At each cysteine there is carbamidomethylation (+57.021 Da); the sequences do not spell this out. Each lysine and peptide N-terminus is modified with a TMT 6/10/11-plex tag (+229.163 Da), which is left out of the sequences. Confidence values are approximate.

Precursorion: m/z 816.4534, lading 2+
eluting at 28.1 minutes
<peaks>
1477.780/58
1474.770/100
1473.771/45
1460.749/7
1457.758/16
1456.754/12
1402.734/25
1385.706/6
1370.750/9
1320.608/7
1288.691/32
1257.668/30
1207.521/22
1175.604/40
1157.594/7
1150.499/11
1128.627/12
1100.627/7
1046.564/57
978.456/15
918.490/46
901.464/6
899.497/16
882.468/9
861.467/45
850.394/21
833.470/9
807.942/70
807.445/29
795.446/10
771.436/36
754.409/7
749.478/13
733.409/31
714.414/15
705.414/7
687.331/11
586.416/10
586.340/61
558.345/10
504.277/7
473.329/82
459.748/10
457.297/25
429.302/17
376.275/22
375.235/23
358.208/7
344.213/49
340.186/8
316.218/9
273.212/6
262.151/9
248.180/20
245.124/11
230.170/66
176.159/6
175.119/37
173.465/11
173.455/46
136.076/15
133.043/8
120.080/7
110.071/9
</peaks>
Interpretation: NLEFQGPLEISR 0.99
Theoretical neutral mass: 1630.8882 Da; Mass error: +2.5 ppm; Matched intensity: 58%; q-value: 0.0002; From protein: Vacuolar protein sorting-associated protein 37C (VPS37C, A5D8V6); Position in protein: 53-64; Neutral mass: 1630.892 Da
Ion assignments: prec-NH3²⁺ at 807.942; intact tag at 230.170; b3 at 586.340; y9 at 1046.564; b1 at 344.213; b6 at 918.490; b5 at 861.467; y10 at 1175.604; y1 at 175.119; y7 at 771.436; y11 at 1288.691; b4 at 733.409; b9 at 1257.668; prec-H2O²⁺ at 807.445; b2 at 457.297; y3 at 375.235; a2 at 429.302; y8 at 899.497; y6 at 714.414; b8 at 1128.627; y2-NH3 at 245.124; a3 at 558.345; b10 at 1370.750; a1 at 316.218; y8-NH3 at 882.468; a5 at 833.470; y2 at 262.151; int(PLE) at 340.186; a4 at 705.414; immonium F at 120.080; a8 at 1100.627; y4 at 504.277; y10-H2O at 1157.594; y7-NH3 at 754.409; y3-NH3 at 358.208; b6-NH3 at 901.464

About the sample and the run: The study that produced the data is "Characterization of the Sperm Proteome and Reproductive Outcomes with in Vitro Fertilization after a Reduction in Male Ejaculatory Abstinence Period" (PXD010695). Taxon: Homo sapiens. Sample conditions: material: sperm from semen; clinical group: normal. The sample was digested using trypsin. Fragmentation: HCD; instrument: Orbitrap Fusion.